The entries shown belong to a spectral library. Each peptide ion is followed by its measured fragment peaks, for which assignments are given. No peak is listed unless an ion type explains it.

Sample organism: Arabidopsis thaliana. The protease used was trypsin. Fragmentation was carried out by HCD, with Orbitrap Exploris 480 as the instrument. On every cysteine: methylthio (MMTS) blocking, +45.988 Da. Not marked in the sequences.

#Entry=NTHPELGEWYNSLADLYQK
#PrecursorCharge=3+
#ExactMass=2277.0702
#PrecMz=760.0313
129.103 9 <y1-H2O>; 136.076 100 <Y immonium>; 147.113 24 <y1>; 159.092 86 <W immonium>; 258.146 17 <y2-NH3>;
275.174 8 <y2>; 278.114 10 <int YN>; 300.157 8 <int ELG>; 438.236 27 <y3>; 666.346 23 <y5>;
692.342 13 <b6>; 737.388 45 <y6>; 850.468 21 <y7>; 860.391 8 <b8-H2O>; 861.385 8 <b8-NH3>;
878.405 57 <b8>; 937.502 27 <y8>; 1034.521 12 <y9-NH3>; 1051.548 24 <y9>; 1064.482 38 <b9>;
1197.586 9 <y10-NH3>; 1227.546 12 <b10>
Confidence in the match: confident, 99%

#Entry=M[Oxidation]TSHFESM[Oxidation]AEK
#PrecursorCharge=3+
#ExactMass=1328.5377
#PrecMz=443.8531
120.081 58 <F immonium>; 129.103 100 <y1-H2O>; 130.087 40 <y1-NH3>; 147.113 57 <y1>; 258.146 22 <y2-H2O>;
347.194 39 <y3>; 581.262 25 <y5>; 710.305 17 <y6>; 793.374 31 <y7-CH4SO>; 857.373 29 <y7>
Confidence in the match: confident, 99%

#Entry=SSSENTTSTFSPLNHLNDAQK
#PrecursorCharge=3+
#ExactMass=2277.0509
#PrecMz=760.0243
120.081 28 <F immonium>; 129.102 22 <y1-H2O>; 130.087 35 <y1-NH3>; 147.077 70 <a2>; 147.113 41 <y1>;
157.061 26 <b2-H2O>; 171.077 29 <int TS-H2O>; 175.072 46 <b2>; 189.087 28 <int TS>; 199.072 20 <int SE-H2O>;
216.099 48 <int NT>; 217.083 20 <int SE>; 244.093 35 <b3-H2O>; 345.141 20 <int ENT>; 346.209 25 <y3>;
575.307 100 <y10++>; 618.821 41 <y11++>; 688.367 27 <y6>; 692.357 31 <y12++>; 742.881 32 <y13++>;
786.392 43 <y14++>; 825.424 52 <y7>; 836.920 73 <y15++>; 939.468 30 <y8>; 944.465 21 <y17++>;
1149.601 96 <y10>; 1236.641 59 <y11>; 1383.705 28 <y12>
Confidence in the match: confident, 99%

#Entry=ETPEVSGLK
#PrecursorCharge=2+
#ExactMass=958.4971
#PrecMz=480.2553
129.103 10 <y1-H2O>; 130.087 7 <y1-NH3>; 147.113 16 <y1>; 199.108 13 <int TP>; 203.103 24 <a2>;
213.088 12 <b2-H2O>; 227.103 22 <int PE>; 231.098 9 <b2>; 244.130 2 <int VSG>; 260.198 2 <y2>;
310.141 2 <b3-H2O>; 317.219 6 <y3>; 326.172 8 <int PEV>; 356.206 7 <y7-H2O++>; 365.212 100 <y7++>;
404.251 23 <y4>; 413.204 2 <int PEVS>; 415.736 2 <y8++>; 439.184 2 <b4-H2O>; 470.225 5 <int PEVSG>;
503.320 30 <y5>; 583.310 6 <int PEVSGL>; 614.353 4 <y6-H2O>; 632.363 32 <y6>; 711.406 3 <y7-H2O>;
729.416 65 <y7>
Confidence in the match: confident, 99%

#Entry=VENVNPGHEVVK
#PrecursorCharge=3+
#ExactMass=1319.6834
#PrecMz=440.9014
129.103 29 <y1-H2O>; 130.087 23 <y1-NH3>; 147.113 38 <y1>; 186.124 61 <int NV-CO>; 201.124 76 <a2>;
214.119 32 <int NV>; 226.083 19 <int EN-H2O>; 229.119 39 <b2>; 244.094 34 <int EN>; 246.182 12 <y2>;
343.162 15 <b3>; 383.218 38 <y7++>; 421.184 19 <int PGHE>; 474.292 9 <y4>; 520.252 27 <int PGHEV>;
602.313 9 <y11-H2O++>; 619.321 24 <int PGHEVV>; 668.374 17 <y6>; 765.427 100 <y7>; 879.471 38 <y8>
Confidence in the match: confident, 99%